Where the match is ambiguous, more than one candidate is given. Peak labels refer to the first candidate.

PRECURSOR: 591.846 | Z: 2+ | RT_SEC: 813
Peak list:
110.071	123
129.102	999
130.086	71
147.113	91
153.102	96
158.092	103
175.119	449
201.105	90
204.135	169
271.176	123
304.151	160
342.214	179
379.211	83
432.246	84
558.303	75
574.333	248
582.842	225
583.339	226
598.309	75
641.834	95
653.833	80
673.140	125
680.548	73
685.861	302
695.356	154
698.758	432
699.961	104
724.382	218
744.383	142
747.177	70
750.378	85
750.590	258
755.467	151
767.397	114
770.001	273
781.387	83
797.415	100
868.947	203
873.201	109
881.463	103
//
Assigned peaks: 129.10: y1-H2O, 583.34: precursor-NH3^2, 582.84: precursor-H2O^2, 204.14: y2, 755.47: y7, 158.09: a2, 147.11: y1, 432.25: y4, 130.09: y1-NH3
Sequences that fit:
* QGKNPLIVEGK | fairly confident
PTMs: none
Molecular formula: C52H91N15O16
Calculated monoisotopic mass: 1181.6768 Da
Cleavages seen: 4 of 10
Protein: Pyruvate flavodoxin/ferredoxin oxidoreductase domain protein (Amuc_0799, B2UQ98)
Position in protein: 1124-1134
Species: Akkermansia muciniphila
Order not shown by the fragments: Q1-N4, P5-I7, V8-E9

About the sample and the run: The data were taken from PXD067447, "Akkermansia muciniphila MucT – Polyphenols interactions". Sample: Akkermansia muciniphila ATCC BAA-835. Experimental condition: strain: MucT (ATCC BAA-835); material: cells; medium: basal medium; treatment: vehicle control; time: 12 h. The proteins were cleaved with trypsin. Acquisition details: instrument Orbitrap Exploris 480, fragmentation HCD.